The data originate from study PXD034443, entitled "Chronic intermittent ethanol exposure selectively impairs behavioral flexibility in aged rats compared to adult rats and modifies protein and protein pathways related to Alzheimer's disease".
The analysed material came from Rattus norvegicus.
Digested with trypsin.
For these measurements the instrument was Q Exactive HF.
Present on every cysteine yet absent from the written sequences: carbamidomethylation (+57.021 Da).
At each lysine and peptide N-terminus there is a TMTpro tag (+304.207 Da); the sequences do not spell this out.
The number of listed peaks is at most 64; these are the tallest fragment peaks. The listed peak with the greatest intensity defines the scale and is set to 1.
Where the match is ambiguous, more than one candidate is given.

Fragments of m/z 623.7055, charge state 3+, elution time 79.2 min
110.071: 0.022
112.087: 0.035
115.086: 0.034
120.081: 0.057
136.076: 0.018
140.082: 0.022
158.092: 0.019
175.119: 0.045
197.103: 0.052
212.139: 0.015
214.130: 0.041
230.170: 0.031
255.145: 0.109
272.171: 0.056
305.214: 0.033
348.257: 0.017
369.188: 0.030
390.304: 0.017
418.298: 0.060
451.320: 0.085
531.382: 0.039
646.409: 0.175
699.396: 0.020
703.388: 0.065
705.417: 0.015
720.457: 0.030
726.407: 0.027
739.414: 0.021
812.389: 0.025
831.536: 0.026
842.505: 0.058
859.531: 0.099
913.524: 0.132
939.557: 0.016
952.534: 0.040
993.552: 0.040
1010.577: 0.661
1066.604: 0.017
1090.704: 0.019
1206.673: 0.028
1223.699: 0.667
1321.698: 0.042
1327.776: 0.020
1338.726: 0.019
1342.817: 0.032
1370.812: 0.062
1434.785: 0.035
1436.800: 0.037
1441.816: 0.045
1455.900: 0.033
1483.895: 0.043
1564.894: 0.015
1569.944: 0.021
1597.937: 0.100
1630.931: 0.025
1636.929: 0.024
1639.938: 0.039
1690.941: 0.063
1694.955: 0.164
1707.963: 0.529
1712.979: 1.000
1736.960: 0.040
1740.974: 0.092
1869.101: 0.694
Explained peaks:
1869.101,p
1223.699,y11
1010.577,y9
646.409,b3
913.524,y8
255.145,y2-NH3
1597.937,b12
859.531,b5
703.388,y6
1370.812,b10
418.298,b1
842.505,b5-NH3
120.081,Imm-F
272.171,y2
175.119,y1
1483.895,b11
1321.698,y12-NH3
214.130,internal GR
993.552,y9-NH3
531.382,b2
112.087,Imm-R-NH3
1434.785,y13-NH3
1455.900,a11
305.214,intact tag
1342.817,a10
369.188,y3-NH3
1206.673,y11-NH3
726.407,y13 2+
831.536,a5
1569.944,a12
158.092,y1-NH3
1338.726,y12
390.304,a1
939.557,b6-NH3
Proposed sequence: LLN[+0.9840]GRPPLGFLNPR, 0.99
Error: -0.5 ppm
Matched intensity: 58%
Backbone bonds with an ion: 10 of 13
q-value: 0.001
Observed mass: 1868.095 Da